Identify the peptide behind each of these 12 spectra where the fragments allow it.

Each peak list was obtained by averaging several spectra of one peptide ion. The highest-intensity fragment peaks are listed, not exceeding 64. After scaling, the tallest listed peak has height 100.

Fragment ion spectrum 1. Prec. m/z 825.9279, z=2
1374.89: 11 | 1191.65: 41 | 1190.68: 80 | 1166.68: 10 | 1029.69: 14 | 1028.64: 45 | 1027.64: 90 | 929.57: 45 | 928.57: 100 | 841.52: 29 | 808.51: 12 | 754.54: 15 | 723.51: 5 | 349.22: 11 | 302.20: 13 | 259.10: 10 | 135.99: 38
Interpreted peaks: y6+ (754.54); y7+ (841.52); y8+ (928.57); y9+ (1027.64); y10+ (1190.68); y12+ (1374.89); b6+ (723.51); b2-H2O+ (259.10); Imm-Y (135.99); y8+ isotope (929.57); y9+ isotope (1028.64); y10+ isotope (1191.65)
Proposed sequence: EFALYVSSISHELR
Probability correct: 0.90
Also possible: none in contention

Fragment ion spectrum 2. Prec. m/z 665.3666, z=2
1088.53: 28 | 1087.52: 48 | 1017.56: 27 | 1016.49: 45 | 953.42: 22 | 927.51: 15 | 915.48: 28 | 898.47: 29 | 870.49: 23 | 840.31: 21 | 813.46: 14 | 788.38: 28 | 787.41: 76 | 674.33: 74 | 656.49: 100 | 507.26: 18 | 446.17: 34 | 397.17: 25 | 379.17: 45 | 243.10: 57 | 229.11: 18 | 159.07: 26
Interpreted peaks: y4+ (446.17); y6+ (674.33); y7+ (787.41); y8+ (915.48); y9+ (1016.49); y10+ (1087.52); b2+ (243.10); y2-NH3+ (229.11); y8-NH3+ (898.47); b4-H2O+ (397.17); precursor-H2O++ (656.49); y7+ isotope (788.38); y9+ isotope (1017.56); y10+ isotope (1088.53)
Proposed sequence: ELATQILDEAVK
Probability correct: 0.99
Also possible: none in contention

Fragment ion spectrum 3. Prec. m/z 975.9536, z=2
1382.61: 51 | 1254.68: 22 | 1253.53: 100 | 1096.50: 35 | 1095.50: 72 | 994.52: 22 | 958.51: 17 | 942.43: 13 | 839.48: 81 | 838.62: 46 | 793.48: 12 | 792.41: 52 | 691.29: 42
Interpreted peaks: y7+ (691.29); y8+ (792.41); y10+ (994.52); y11+ (1095.50); y13+ (1253.53); y14+ (1382.61); y8+ isotope (793.48); y11+ isotope (1096.50); y13+ isotope (1254.68)
Proposed sequence: AANPNTESATTTTAATSADR
Probability correct: 0.90
Also possible: none in contention

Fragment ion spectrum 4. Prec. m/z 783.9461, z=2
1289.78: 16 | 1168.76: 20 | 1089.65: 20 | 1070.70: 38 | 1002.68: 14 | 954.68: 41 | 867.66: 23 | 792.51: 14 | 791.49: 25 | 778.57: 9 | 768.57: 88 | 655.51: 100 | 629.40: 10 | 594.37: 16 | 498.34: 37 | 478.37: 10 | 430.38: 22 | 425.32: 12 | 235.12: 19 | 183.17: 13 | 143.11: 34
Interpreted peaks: y4+ (430.38); y7+ (655.51); y8+ (768.57); y9+ (867.66); y10+ (954.68); y12+ (1168.76); b5+ (498.34); a2+ (143.11)
Proposed sequence: AVNNVN[+0.9840]SVIGPALIGK
Probability correct: 0.75
Also possible: AVNN[+0.9840]VNSVIGPALIGK (0.05); AVN[+0.9840]NVNSVIGPALIGK (0.05)

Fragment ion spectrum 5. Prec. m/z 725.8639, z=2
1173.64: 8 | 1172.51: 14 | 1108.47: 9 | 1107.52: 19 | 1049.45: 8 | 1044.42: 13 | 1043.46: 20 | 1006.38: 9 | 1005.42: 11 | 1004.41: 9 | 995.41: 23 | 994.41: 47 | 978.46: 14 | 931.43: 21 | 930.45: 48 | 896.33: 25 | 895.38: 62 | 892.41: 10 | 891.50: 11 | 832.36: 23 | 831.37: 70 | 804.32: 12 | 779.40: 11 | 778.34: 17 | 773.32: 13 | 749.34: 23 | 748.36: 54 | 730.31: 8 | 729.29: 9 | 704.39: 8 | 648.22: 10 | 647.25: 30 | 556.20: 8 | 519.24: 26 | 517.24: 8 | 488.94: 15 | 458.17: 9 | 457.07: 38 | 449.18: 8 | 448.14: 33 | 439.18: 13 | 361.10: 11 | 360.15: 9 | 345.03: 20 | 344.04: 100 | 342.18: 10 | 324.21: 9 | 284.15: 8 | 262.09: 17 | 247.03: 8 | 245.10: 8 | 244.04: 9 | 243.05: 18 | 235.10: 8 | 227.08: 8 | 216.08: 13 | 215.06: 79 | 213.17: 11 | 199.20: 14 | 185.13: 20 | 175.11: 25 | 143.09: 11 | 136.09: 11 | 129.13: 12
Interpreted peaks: y1+ (175.11); y2+ (262.09); y3+ (361.10); y4+ (448.14); y5+ (519.24); y6+ (647.25); y6++ (324.21); y7+ (748.36); y8+ (895.38); y9+ (994.41); y10+ (1107.52); b2+ (215.06); b3+ (344.04); b4+ (457.07); b5+ (556.20); b7+ (804.32); b4-H2O+ (439.18); b11-NH3+ (1172.51); y4+ isotope (449.18); b4+ isotope (458.17); y6+ isotope (648.22); y7+ isotope (749.34); y8+ isotope (896.33); y9+ isotope (995.41); y10+ isotope (1108.47); b11-NH3+ isotope (1173.64)
Proposed sequence: DVELVM[+15.9949]TQASVSR
Probability correct: 0.99
Also possible: none in contention

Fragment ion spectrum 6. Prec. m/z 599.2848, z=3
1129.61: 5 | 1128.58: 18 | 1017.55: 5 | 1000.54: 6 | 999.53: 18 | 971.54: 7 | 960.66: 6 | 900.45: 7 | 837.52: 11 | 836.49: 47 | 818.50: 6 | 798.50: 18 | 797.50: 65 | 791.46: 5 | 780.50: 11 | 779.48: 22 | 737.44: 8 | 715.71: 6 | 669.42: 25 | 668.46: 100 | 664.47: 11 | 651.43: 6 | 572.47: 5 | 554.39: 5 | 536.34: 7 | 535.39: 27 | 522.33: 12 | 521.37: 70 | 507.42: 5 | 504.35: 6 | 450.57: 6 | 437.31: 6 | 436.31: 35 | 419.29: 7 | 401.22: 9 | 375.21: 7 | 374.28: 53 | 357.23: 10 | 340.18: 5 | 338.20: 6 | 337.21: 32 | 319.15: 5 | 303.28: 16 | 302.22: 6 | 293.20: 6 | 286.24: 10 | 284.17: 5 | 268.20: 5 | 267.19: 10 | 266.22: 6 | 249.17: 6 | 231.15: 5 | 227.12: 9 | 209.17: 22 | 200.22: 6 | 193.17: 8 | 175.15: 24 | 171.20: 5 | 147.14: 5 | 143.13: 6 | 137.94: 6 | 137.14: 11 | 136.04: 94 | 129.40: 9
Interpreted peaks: y1+ (175.15); y2+ (303.28); y3+ (374.28); y4+ (521.37); y5+ (668.46); y6+ (797.50); y7+ (960.66); y8+ (1017.55); b2+ (209.17); b3+ (337.21); b4+ (436.31); b5+ (535.39); b6+ (664.47); b7+ (779.48); b8+ (836.49); b9+ (999.53); b10+ (1128.58); y2-NH3+ (286.24); y3-NH3+ (357.23); y4-NH3+ (504.35); y5-NH3+ (651.43); b3-H2O+ (319.15); b8-H2O+ (818.50); a5+ (507.42); Imm-Y (136.04); y3+ isotope (375.21); b4+ isotope (437.31); y4+ isotope (522.33); b5+ isotope (536.34); y5+ isotope (669.42); y6+ isotope (798.50); b8+ isotope (837.52); b10+ isotope (1129.61)
Proposed sequence: AHQVVEDGYEFFAQR
Probability correct: 0.99
Also possible: none in contention

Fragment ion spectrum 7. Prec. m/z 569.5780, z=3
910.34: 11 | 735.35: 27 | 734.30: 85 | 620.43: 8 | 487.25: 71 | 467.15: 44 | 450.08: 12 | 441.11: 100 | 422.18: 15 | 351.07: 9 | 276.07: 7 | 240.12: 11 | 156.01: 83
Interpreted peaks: y1+ (156.01); y4+ (441.11); y9++ (487.25); y12++ (620.43); b5+ (467.15); b8+ (734.30); b5-NH3+ (450.08); b8+ isotope (735.35)
Proposed sequence: ANSGHPGLPM[+15.9949]GC[+57.0215]APMGH
Probability correct: 0.90
Also possible: none in contention

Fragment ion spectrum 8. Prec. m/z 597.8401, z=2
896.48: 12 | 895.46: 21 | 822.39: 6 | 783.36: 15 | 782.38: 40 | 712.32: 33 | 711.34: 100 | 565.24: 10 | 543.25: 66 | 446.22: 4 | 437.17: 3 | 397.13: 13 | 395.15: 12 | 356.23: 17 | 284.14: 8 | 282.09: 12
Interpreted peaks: y4+ (446.22); y5+ (543.25); y7+ (711.34); y7++ (356.23); y8+ (782.38); y9+ (895.46); b3-H2O+ (282.09); b4-H2O+ (395.15); y7+ isotope (712.32); y8+ isotope (783.36); y9+ isotope (896.48)
Proposed sequence: EAVLAPAPAVEK
Probability correct: 0.90
Also possible: none in contention

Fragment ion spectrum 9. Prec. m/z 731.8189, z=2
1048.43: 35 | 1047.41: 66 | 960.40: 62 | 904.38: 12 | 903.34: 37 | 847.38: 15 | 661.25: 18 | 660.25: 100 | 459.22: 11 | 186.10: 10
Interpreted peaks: y4+ (459.22); y7+ (660.25); y9+ (903.34); y10+ (960.40); y11+ (1047.41); y7+ isotope (661.25); y9+ isotope (904.38); y11+ isotope (1048.43)
Proposed sequence: DGGGESGGWGGSNLGR
Probability correct: 0.90
Also possible: none in contention

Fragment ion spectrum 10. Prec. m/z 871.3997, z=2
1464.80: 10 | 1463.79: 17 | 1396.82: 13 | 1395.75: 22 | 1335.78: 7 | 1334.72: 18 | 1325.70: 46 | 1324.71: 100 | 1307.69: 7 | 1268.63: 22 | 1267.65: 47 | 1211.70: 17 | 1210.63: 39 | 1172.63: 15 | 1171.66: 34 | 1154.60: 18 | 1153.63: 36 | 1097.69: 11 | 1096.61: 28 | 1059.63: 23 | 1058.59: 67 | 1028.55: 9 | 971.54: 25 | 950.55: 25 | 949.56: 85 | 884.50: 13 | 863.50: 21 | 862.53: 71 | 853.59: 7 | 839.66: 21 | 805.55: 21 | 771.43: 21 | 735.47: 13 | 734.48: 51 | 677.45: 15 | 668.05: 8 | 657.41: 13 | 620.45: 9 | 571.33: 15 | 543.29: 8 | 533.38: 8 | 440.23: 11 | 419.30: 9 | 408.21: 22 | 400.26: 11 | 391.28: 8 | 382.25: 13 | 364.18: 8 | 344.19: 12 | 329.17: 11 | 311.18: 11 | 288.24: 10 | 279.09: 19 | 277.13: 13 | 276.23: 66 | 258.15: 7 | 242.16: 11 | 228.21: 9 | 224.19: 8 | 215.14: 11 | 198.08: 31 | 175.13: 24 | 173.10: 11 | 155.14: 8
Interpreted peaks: y1+ (175.13); y2+ (288.24); y3+ (419.30); y4+ (533.38); y5+ (620.45); y6+ (677.45); y7+ (734.48); y8+ (805.55); y10+ (949.56); y11+ (1096.61); y12+ (1153.63); y13+ (1210.63); y14+ (1267.65); y15+ (1324.71); y16+ (1395.75); b2+ (173.10); y15-NH3+ (1307.69); b2-H2O+ (155.14); b3-H2O+ (242.16); b4-H2O+ (329.17); b5-H2O+ (400.26); b8-H2O+ (571.33); y7+ isotope (735.47); y10+ isotope (950.55); y11+ isotope (1097.69); y12+ isotope (1154.60); y13+ isotope (1211.70); y14+ isotope (1268.63); y15+ isotope (1325.70); y16+ isotope (1396.82)
Proposed sequence: ATSSAGGGGFSGAGGSNMLR
Probability correct: 0.99
Also possible: none in contention

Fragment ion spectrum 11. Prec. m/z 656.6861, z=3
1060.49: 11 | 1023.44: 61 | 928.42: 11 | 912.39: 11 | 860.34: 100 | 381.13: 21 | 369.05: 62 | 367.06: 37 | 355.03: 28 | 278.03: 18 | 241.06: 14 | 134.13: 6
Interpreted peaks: y8+ (860.34); y9+ (1023.44); b7++ (367.06); b9-NH3+ (928.42)
Proposed sequence: AIYNLGTVLYGLAEDTVR
Probability correct: 0.60
Also possible: none in contention

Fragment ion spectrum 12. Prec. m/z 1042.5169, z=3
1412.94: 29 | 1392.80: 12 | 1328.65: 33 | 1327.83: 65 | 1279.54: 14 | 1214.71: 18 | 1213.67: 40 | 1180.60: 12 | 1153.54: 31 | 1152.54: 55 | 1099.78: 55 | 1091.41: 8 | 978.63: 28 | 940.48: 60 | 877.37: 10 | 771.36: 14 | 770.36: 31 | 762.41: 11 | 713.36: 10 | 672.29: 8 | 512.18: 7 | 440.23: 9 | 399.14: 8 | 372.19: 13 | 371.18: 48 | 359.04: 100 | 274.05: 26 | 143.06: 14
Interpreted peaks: y3+ (371.18); y7+ (713.36); y8+ (770.36); y10+ (940.48); y12+ (1152.54); y21++ (1099.78); y23++ (1213.67); y25++ (1327.83); y27++ (1412.94); b3+ (359.04); y21-NH3++ (1091.41); b9-H2O++ (512.18); a2+ (274.05); a6+ (672.29); y19++ or b17-H2O++ (978.63); y3+ isotope (372.19); y8+ isotope (771.36); y12+ isotope (1153.54)
Proposed sequence: DWGLIDEVIENRPASFMPDGIGGGLDVPR
Probability correct: 0.90
Also possible: none in contention

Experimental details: The sample under study is from Zea mays. Spectra were acquired by HCD fragmentation. Fragments were measured at unit resolution, so match them within 0.5 m/z.